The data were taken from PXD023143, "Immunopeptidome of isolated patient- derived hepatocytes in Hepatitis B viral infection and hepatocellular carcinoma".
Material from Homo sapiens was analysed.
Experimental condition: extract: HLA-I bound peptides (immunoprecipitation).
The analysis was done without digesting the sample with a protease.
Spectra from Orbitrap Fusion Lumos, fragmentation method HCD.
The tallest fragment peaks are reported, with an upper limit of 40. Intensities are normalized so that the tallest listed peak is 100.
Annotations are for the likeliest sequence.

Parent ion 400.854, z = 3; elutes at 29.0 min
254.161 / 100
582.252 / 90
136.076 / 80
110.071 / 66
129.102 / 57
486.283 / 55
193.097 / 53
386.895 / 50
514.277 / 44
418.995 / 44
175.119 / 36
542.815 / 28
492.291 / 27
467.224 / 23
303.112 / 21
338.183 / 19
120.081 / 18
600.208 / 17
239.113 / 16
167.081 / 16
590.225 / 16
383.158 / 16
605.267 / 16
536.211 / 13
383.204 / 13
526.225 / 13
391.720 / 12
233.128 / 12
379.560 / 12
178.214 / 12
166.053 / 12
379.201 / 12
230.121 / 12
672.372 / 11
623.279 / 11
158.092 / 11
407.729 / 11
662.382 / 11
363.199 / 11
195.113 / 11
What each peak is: 166.053: y1 +M(ox); 303.112: y2 +H; 590.225: y5 +TAD; 254.161: b2 +RP; 514.277: b4 +PY; 239.113: y2-CH4SO; 526.225: y5-CH4SO; 623.279: y6-CH4SO; 383.204: b7-H2O++; 486.283: a4; 110.071: immonium H; 136.076: immonium Y
ID: RPPYPTADHM(ox) [very strong, 99%]
Modified residues: oxidation on M10 | Molecular formula: C52H77N15O16S | Matched intensity: 40% | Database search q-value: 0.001 | Stretches of unproven order: R1-P2, P3-Y4, T6-D8